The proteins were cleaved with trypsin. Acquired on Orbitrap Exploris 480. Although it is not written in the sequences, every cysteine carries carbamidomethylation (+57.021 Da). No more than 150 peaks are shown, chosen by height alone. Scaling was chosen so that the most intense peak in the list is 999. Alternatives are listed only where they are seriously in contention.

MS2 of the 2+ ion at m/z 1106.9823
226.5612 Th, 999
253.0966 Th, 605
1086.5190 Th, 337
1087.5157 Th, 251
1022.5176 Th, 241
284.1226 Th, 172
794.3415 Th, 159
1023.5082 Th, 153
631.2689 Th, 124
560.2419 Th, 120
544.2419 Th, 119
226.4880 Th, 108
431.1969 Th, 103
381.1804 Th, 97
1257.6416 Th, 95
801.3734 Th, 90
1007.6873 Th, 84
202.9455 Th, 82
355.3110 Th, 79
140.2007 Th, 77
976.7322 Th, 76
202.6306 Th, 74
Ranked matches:
* WM[Oxidation]PGEFEAYPSTTGVYSM[Oxidation]K 55%
Measured neutral mass: 2211.950 Da
Labelled peaks: 381.1804 is y3+ | 544.2419 is y4+ | 801.3734 is y7+ | 1022.5176 is y10-CH4SO+ | 1086.5190 is y10+ | 1087.5157 is y10+ 13C